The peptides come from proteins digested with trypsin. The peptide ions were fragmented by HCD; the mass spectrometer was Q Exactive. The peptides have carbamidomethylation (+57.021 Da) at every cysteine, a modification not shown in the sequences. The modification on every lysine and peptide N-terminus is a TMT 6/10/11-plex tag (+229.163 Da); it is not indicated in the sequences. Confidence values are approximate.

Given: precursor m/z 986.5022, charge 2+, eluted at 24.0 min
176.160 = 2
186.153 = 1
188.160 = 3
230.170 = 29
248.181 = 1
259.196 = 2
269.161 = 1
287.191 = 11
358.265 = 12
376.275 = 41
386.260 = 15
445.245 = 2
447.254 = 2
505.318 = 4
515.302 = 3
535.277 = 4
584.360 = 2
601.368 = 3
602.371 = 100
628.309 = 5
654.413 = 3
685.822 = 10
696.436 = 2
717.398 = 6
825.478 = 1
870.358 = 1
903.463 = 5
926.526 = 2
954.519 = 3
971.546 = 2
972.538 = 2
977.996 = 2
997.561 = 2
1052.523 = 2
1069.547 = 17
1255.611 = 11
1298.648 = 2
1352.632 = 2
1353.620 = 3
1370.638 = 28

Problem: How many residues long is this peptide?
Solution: A total of 14 residues.

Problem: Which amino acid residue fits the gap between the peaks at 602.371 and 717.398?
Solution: gap=115.027; residue=aspartate (D); residue mass=115.027

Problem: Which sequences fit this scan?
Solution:
#1 GVPGREEDADDPEK - 99%

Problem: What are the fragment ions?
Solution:
| m/z | ion |
|---|---|
| 230.170 | whole tag |
| 259.196 | a1 |
| 287.191 | b1 |
| 358.265 | a2 |
| 376.275 | y1 |
| 386.260 | b2 |
| 505.318 | y2 |
| 535.277 | b8(2+) |
| 584.360 | y3-18 |
| 602.371 | y3 |
| 628.309 | b10(2+) |
| 685.822 | b11(2+) |
| 696.436 | b5 |
| 717.398 | y4 |
| 825.478 | b6 |
| 903.463 | y6 |
| 926.526 | a7 |
| 954.519 | b7 |
| 977.996 | parent-17(2+) |
| 1052.523 | b8-17 |
| 1069.547 | b8 |
| 1255.611 | b10 |
| 1352.632 | b11-18 |
| 1353.620 | b11-17 |
| 1370.638 | b11 |

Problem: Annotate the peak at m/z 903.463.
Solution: The m/z 903.463 peak is y6, meaning the last 6 residues (ADDPEK), charge 1+.

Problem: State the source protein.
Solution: Ryanodine receptor 1 (Ryr1, E9PZQ0), residues 3579 to 3592.